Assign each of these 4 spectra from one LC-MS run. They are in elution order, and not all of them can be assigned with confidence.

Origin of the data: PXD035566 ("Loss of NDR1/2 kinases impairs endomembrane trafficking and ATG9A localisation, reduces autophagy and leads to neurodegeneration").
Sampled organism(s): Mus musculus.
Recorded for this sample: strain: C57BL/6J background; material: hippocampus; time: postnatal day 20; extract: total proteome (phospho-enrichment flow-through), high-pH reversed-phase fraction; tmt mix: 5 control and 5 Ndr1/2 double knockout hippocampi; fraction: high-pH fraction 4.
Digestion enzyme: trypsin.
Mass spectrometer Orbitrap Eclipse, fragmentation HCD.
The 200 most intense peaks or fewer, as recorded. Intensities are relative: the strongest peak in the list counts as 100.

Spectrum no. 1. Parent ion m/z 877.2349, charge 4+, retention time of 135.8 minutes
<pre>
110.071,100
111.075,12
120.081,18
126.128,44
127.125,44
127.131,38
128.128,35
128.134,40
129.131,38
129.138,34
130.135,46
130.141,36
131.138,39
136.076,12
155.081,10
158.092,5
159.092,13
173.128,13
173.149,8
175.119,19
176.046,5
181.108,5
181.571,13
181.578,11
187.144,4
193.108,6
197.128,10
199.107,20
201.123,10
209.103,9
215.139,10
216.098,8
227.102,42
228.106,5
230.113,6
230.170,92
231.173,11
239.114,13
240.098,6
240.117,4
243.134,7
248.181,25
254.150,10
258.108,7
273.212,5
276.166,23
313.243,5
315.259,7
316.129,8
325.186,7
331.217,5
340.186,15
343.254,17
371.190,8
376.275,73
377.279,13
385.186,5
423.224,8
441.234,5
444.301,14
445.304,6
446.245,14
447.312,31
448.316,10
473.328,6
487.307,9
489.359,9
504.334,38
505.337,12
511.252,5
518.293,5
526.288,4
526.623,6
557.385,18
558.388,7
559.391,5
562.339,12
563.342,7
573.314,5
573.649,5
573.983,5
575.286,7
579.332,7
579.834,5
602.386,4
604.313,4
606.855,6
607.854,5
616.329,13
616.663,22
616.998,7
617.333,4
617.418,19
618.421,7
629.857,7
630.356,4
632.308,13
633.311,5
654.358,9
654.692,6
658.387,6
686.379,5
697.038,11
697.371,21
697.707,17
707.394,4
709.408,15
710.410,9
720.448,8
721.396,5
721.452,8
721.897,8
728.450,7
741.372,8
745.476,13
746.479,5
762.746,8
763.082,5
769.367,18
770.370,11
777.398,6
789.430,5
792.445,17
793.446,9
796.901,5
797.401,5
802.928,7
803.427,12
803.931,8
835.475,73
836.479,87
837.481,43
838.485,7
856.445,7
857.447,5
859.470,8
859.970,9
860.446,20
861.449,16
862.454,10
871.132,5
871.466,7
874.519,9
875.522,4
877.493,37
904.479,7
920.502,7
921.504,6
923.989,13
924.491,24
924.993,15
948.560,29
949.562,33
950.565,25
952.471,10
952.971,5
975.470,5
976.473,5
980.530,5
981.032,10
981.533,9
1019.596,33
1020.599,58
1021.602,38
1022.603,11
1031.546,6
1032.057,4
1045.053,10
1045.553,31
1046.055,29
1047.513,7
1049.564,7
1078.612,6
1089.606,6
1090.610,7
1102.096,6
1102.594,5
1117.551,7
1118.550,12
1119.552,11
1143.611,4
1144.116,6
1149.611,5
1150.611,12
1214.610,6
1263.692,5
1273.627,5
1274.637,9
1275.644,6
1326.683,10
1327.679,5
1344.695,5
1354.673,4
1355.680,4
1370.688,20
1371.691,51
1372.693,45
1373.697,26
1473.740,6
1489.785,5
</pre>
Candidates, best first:
- [TMT6plex]-TDEGHPFK[TMT6plex]AYLELEITLSQEQIQK[TMT6plex] selected as M+1, 99%
Modifications: a TMT 6/10/11-plex tag on the N-terminus, a TMT 6/10/11-plex tag on K8 and a TMT 6/10/11-plex tag on K24
Source protein: Reticulon-1 (Rtn1, Q8K0T0)
Species: Mus musculus
Order not fixed by the main ion series: P6-A9, I15-L17, S18-Q19
Assigned peaks: 110.071 [imm H] | 111.075 [imm H isotope] | 120.081 [imm F] | 126.128 [reporter ion] | 127.125 [reporter ion] | 127.131 [reporter ion] | 128.128 [reporter ion] | 128.134 [reporter ion] | 129.131 [reporter ion] | 129.138 [reporter ion] | 130.135 [reporter ion] | 130.141 [reporter ion] | 131.138 [reporter ion] | 136.076 [imm Y] | 230.170 [whole tag] | 231.173 [whole tag isotope] | 331.217 [b1] | 371.190 [internal EQI] | 376.275 [y1] | 377.279 [y1 isotope] | 385.186 [b5++] | 446.245 [b2] | 487.307 [y2-NH3] | 504.334 [y2] | 505.337 [y2 isotope] | 573.314 [b11+++] | 573.649 [b11+++ isotope] | 573.983 [b11+++ 2nd isotope] | 575.286 [b3] | 602.386 [internal PFK[TMT6plex]] | 604.313 [a4] | 616.329 [b12+++] | 616.663 [b12+++ isotope] | 616.998 [b12+++ 2nd isotope] | 617.333 [b12+++ 3rd isotope] | 617.418 [y3] | 618.421 [y3 isotope] | 632.308 [b4] | 633.311 [b4 isotope] | 697.038 [b14+++] | 697.371 [b14+++ isotope] | 697.707 [b14+++ 2nd isotope] | 721.396 [b9++] | 721.897 [b9++ isotope] | 728.450 [y4-NH3] | 741.372 [a5] | 745.476 [y4] | 746.479 [y4 isotope] | 769.367 [b5] | 770.370 [b5 isotope] | 802.928 [b10++] | 803.427 [b10++ isotope] | 803.931 [b10++ 2nd isotope] | 859.470 [b11++] | 859.970 [b11++ isotope] | 874.519 [y5] | 875.522 [y5 isotope] | 923.989 [b12++] | 924.491 [b12++ isotope] | 924.993 [b12++ 2nd isotope] | 980.530 [b13++] | 981.032 [b13++ isotope] | 981.533 [b13++ 2nd isotope] | 1045.053 [b14++] | 1045.553 [b14++ isotope] | 1046.055 [b14++ 2nd isotope] | 1089.606 [y7] | 1090.610 [y7 isotope] | 1143.611 [b16-NH3++] | 1144.116 [b16-NH3++ isotope]

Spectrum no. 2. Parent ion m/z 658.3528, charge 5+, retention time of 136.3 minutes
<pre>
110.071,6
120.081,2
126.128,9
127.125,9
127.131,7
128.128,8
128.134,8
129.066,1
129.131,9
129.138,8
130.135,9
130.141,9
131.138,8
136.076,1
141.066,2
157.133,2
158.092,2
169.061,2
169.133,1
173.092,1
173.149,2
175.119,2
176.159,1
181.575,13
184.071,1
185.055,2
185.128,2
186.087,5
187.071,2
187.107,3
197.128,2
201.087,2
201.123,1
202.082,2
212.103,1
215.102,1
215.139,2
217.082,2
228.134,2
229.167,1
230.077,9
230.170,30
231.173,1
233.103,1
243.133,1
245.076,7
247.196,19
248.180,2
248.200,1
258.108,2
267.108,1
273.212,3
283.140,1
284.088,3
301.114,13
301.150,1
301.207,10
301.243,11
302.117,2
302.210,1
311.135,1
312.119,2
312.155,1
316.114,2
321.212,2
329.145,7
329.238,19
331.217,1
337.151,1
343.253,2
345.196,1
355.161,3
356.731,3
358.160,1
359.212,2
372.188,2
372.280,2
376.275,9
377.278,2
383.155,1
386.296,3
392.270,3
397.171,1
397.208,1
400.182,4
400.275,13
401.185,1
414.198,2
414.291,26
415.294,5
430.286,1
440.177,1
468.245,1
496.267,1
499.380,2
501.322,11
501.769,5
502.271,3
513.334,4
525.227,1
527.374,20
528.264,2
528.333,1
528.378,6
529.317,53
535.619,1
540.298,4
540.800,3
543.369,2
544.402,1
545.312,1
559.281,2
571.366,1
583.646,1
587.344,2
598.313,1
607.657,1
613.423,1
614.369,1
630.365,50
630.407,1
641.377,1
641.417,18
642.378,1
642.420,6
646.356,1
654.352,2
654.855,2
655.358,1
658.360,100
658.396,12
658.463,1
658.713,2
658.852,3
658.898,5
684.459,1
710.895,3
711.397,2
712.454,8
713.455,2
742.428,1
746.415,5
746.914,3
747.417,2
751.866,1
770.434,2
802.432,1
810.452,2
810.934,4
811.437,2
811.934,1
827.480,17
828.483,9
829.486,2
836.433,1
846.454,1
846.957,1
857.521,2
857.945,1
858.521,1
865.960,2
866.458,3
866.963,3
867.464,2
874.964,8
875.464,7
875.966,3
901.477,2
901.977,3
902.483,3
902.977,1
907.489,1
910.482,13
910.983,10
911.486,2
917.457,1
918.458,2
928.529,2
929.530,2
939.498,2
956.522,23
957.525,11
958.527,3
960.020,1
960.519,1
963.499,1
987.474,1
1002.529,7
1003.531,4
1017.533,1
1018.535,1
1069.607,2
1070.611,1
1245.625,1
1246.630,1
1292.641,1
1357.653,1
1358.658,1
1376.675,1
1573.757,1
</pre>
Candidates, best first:
- [TMT6plex]-ALINADELANDVAGAEALLDRH[Oxidation]QEHK[TMT6plex], 65%
Assigned peaks: 110.071 [imm H] | 126.128 [reporter ion] | 127.125 [reporter ion] | 127.131 [reporter ion] | 128.128 [reporter ion] | 128.134 [reporter ion] | 129.131 [reporter ion] | 129.138 [reporter ion] | 130.135 [reporter ion] | 130.141 [reporter ion] | 131.138 [reporter ion] | 228.134 [internal VAG] | 230.170 [whole tag] | 231.173 [whole tag isotope] | 258.108 [internal GAE] | 273.212 [a1] | 301.114 [internal NAD] | 301.207 [b1] | 302.210 [b1 isotope] | 316.114 [internal ADE] | 329.145 [internal NDV] | 358.160 [internal DEL] | 376.275 [y1] | 377.278 [y1 isotope] | 386.296 [a2] | 400.182 [internal ANDV] | 401.185 [internal ANDV isotope] | 414.198 [internal INAD] | 414.291 [b2] | 415.294 [b2 isotope] | 499.380 [a3] | 513.334 [y2] | 527.374 [b3] | 528.378 [b3 isotope] | 540.298 [y6++] | 540.800 [y6++ isotope] | 583.646 [y13+++] | 598.313 [y25^5] | 613.423 [a4] | 641.417 [b4] | 642.378 [y3] | 642.420 [b4 isotope] | 654.352 [y8++] | 654.855 [y8++ isotope] | 655.358 [y8++ 2nd isotope] | 684.459 [a5] | 710.895 [y9++] | 711.397 [y9++ isotope] | 712.454 [b5] | 713.455 [b5 isotope] | 746.415 [y10++] | 746.914 [y10++ isotope] | 747.417 [y10++ 2nd isotope] | 770.434 [y4] | 810.452 [b6-NH3] | 810.934 [y11++] | 811.437 [y11++ isotope] | 811.934 [y11++ 2nd isotope] | 827.480 [b6] | 828.483 [b6 isotope] | 829.486 [b6 2nd isotope] | 846.454 [y12++] | 846.957 [y12++ isotope] | 865.960 [y13-H2O++] | 866.458 [y13-NH3++] | 866.963 [y13-NH3++ isotope] | 867.464 [y13-NH3++ 2nd isotope] | 874.964 [y13++] | 875.464 [y13++ isotope] | 875.966 [y13++ 2nd isotope] | 901.477 [y14-H2O++] | 901.977 [y14-NH3++] | 902.483 [y14-NH3++ isotope] | 902.977 [y14-NH3++ 2nd isotope] | 910.482 [y14++] | 910.983 [y14++ isotope] | 911.486 [y14++ 2nd isotope] | 928.529 [a7] | 929.530 [a7 isotope] | 939.498 [b7-NH3] | 956.522 [b7] | 957.525 [b7 isotope] | 958.527 [b7 2nd isotope] | 960.020 [y15++] | 960.519 [y15++ isotope] | 1017.533 [y16++] | 1069.607 [b8] | 1070.611 [b8 isotope]

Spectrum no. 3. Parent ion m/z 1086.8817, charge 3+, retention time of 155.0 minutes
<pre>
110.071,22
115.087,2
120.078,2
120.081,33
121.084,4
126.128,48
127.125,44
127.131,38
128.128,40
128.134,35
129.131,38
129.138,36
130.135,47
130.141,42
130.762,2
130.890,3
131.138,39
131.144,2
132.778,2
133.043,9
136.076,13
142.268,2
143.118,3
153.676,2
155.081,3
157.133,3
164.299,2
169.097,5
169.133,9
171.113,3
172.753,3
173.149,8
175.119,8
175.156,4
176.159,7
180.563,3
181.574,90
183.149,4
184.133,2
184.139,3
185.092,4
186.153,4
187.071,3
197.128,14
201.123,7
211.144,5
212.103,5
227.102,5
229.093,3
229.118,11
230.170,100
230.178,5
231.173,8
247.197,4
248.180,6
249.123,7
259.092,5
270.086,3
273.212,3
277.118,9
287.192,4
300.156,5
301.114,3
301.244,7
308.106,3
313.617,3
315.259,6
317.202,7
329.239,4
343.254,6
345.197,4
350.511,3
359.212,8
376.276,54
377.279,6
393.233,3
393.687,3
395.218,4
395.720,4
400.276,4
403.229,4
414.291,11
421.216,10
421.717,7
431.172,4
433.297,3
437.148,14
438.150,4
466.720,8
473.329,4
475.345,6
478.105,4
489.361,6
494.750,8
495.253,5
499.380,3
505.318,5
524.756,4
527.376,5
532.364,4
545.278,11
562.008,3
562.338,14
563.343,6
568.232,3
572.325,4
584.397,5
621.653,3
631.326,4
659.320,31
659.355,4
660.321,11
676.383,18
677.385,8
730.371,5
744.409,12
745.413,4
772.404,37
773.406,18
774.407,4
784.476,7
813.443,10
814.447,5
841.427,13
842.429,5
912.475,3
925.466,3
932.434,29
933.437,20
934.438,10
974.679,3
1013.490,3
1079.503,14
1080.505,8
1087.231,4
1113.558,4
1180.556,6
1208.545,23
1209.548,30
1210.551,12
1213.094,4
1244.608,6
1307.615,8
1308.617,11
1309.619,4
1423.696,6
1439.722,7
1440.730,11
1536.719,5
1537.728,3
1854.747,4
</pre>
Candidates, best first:
- [TMT6plex]-EGENIC[Carbamidomethyl]FEVLDAVLPVMNNAHNGEK[TMT6plex] selected as M+1, 65%
- [TMT6plex]-EGENIC[Carbamidomethyl]FEVLDAVLPVMNN[Deamidated]AHNGEK[TMT6plex], 20%
- [TMT6plex]-EGENIC[Carbamidomethyl]FEVLDAVLPVMN[Deamidated]NAHNGEK[TMT6plex], 15%
Deamidation and a 13C precursor both add about 1 Da.
Source protein: DNA topoisomerase 3-beta-1 (Top3b, Q9Z321)
Species: Mus musculus
Assigned peaks for the leading candidate: 110.071 [imm H] | 120.081 [imm F] | 121.084 [imm F isotope] | 126.128 [reporter ion] | 127.125 [reporter ion] | 127.131 [reporter ion] | 128.128 [reporter ion] | 128.134 [reporter ion] | 129.131 [reporter ion] | 129.138 [reporter ion] | 130.135 [reporter ion] | 130.141 [reporter ion] | 131.138 [reporter ion] | 131.144 [reporter ion] | 133.043 [imm C(cam)] | 230.170 [whole tag] | 231.173 [whole tag isotope] | 300.156 [internal LDA] | 301.114 [internal GEN] | 359.212 [b1] | 376.276 [y1] | 377.279 [y1 isotope] | 431.172 [internal MNNA] | 437.148 [internal C[Carbamidomethyl]FE] | 438.150 [internal C[Carbamidomethyl]FE isotope] | 505.318 [y2] | 545.278 [b3] | 562.338 [y3] | 563.343 [y3 isotope] | 631.326 [a4] | 659.320 [b4] | 659.355 [y4-NH3] | 660.321 [b4 isotope] | 676.383 [y4] | 677.385 [y4 isotope] | 744.409 [a5] | 745.413 [a5 isotope] | 772.404 [b5] | 773.406 [b5 isotope] | 774.407 [b5 2nd isotope] | 813.443 [y5] | 814.447 [y5 isotope] | 932.434 [b6] | 933.437 [b6 isotope] | 934.438 [b6 2nd isotope] | 1079.503 [b7] | 1080.505 [b7 isotope] | 1180.556 [a8] | 1208.545 [b8] | 1209.548 [b8 isotope] | 1210.551 [b8 2nd isotope] | 1307.615 [b9] | 1308.617 [b9 isotope] | 1309.619 [b9 2nd isotope] | 1439.722 [y11] | 1440.730 [y11 isotope]

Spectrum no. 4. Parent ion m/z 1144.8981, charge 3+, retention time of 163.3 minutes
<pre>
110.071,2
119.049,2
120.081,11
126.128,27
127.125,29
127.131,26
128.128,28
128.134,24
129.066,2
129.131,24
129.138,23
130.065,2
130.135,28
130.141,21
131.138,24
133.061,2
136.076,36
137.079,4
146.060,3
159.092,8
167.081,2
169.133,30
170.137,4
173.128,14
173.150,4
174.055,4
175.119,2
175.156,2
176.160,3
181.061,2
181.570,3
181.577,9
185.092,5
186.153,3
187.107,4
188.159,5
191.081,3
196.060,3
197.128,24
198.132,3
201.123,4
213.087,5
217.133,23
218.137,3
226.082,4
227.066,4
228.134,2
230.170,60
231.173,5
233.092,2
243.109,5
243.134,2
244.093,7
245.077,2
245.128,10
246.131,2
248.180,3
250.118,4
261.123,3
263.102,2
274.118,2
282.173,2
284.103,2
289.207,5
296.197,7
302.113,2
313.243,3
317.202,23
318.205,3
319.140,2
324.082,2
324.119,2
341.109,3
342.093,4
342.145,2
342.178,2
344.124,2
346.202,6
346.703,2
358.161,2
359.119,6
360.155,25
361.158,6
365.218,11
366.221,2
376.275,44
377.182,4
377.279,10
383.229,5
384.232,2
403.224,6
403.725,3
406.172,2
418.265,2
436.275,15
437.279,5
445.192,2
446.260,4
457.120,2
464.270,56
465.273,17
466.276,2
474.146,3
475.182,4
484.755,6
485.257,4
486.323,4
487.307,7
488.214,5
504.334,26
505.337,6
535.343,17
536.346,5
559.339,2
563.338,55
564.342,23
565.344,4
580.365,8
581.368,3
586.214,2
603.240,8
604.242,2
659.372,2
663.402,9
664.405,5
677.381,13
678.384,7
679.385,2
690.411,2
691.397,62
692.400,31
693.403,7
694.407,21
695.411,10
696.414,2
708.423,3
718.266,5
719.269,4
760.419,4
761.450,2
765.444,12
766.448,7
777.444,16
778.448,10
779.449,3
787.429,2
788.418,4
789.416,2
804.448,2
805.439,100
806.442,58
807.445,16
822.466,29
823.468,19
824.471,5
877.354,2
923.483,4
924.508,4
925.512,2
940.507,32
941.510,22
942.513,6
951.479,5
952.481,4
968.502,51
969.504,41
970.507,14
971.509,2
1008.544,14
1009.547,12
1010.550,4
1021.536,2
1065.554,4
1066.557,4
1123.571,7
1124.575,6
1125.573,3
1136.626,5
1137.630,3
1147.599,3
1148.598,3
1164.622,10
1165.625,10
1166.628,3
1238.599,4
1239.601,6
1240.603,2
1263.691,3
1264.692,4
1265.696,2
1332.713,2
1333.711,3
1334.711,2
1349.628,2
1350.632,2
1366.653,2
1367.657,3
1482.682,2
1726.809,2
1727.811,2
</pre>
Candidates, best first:
- [TMT6plex]-SFVQNYPVVSIEDPFDQDDWGAW[Trp->Kynurenin]QK[TMT6plex], 90%
Modifications: a TMT 6/10/11-plex tag on the N-terminus, oxidation to kynurenine on W23 and a TMT 6/10/11-plex tag on K25
Source protein: Alpha-enolase (Eno1, P17182)
Species: Mus musculus
Order not fixed by the main ion series: S10-D16
Assigned peaks: 120.081 [imm F] | 126.128 [reporter ion] | 127.125 [reporter ion] | 127.131 [reporter ion] | 128.128 [reporter ion] | 128.134 [reporter ion] | 129.066 [internal GA] | 129.131 [reporter ion] | 129.138 [reporter ion] | 130.135 [reporter ion] | 130.141 [reporter ion] | 131.138 [reporter ion] | 136.076 [imm Y] | 137.079 [imm Y isotope] | 159.092 [imm W] | 169.133 [internal PV-CO] | 170.137 [internal PV-CO isotope] | 173.128 [internal SI-CO] | 185.092 [internal DP-CO] | 187.107 [internal VS] | 197.128 [internal PV] | 198.132 [internal PV isotope] | 201.123 [internal SI] | 213.087 [internal DP] | 217.133 [internal PF-CO] | 218.137 [internal PF-CO isotope] | 227.066 [internal ED-H2O] | 228.134 [internal VQ] | 230.170 [whole tag] | 231.173 [whole tag isotope] | 243.109 [internal QN] | 243.134 [internal IE] | 244.093 [internal DQ] | 245.077 [internal ED] | 245.128 [internal PF] | 246.131 [internal PF isotope] | 261.123 [internal YP] | 263.102 [internal FD] | 274.118 [internal DW-CO] | 289.207 [a1] | 296.197 [internal PVV] | 302.113 [internal DW] | 317.202 [b1] | 318.205 [b1 isotope] | 319.140 [internal W[Trp->Kynurenin]Q] | 342.178 [internal VQN] | 358.161 [internal IED] | 359.119 [internal DQD] | 360.155 [internal DPF] | 361.158 [internal DPF isotope] | 376.275 [y1] | 377.279 [y1 isotope] | 383.229 [y4++] | 403.224 [y5-NH3++] | 403.725 [y5-NH3++ isotope] | 406.172 [internal QNY] | 436.275 [a2] | 437.279 [a2 isotope] | 445.192 [internal SIED] | 446.260 [b2-H2O] | 464.270 [b2] | 465.273 [b2 isotope] | 466.276 [b2 2nd isotope] | 474.146 [internal DQDD] | 475.182 [internal DPFD] | 486.323 [y2-H2O] | 487.307 [y2-NH3] | 488.214 [internal PFDQ] | 504.334 [y2] | 505.337 [y2 isotope] | 535.343 [a3] | 536.346 [a3 isotope] | 563.338 [b3] | 564.342 [b3 isotope] | 565.344 [b3 2nd isotope] | 603.240 [internal PFDQD] | 604.242 [internal PFDQD isotope] | 663.402 [a4] | 664.405 [a4 isotope] | 677.381 [y3-NH3] | 678.384 [y3-NH3 isotope] | 679.385 [y3-NH3 2nd isotope] | 691.397 [b4] | 692.400 [b4 isotope] | 693.403 [b4 2nd isotope] | 694.407 [y3] | 695.411 [y3 isotope] | 696.414 [y3 2nd isotope] | 718.266 [internal PFDQDD] | 719.269 [internal PFDQDD isotope] | 765.444 [y4] | 766.448 [y4 isotope] | 777.444 [a5] | 778.448 [a5 isotope] | 779.449 [a5 2nd isotope] | 787.429 [b5-H2O] | 788.418 [b5-NH3] | 789.416 [b5-NH3 isotope] | 805.439 [b5] | 806.442 [b5 isotope] | 807.445 [b5 2nd isotope] | 822.466 [y5] | 823.468 [y5 isotope] | 824.471 [y5 2nd isotope] | 940.507 [a6] | 941.510 [a6 isotope] | 942.513 [a6 2nd isotope] | 951.479 [b6-NH3] | 952.481 [b6-NH3 isotope] | 968.502 [b6] | 969.504 [b6 isotope] | 970.507 [b6 2nd isotope] | 971.509 [b6 3rd isotope] | 1008.544 [y6] | 1009.547 [y6 isotope] | 1010.550 [y6 2nd isotope] | 1065.554 [b7] | 1066.557 [b7 isotope] | 1123.571 [y7] | 1124.575 [y7 isotope] | 1125.573 [y7 2nd isotope] | 1136.626 [a8] | 1137.630 [a8 isotope] | 1147.599 [b8-NH3] | 1148.598 [b8-NH3 isotope] | 1164.622 [b8] | 1165.625 [b8 isotope] | 1166.628 [b8 2nd isotope] | 1238.599 [y8] | 1239.601 [y8 isotope] | 1240.603 [y8 2nd isotope] | 1263.691 [b9] | 1264.692 [b9 isotope] | 1265.696 [b9 2nd isotope] | 1332.713 [b10-H2O] | 1333.711 [b10-H2O isotope] | 1334.711 [b10-H2O 2nd isotope] | 1349.628 [y9-NH3] | 1350.632 [y9-NH3 isotope] | 1366.653 [y9] | 1367.657 [y9 isotope]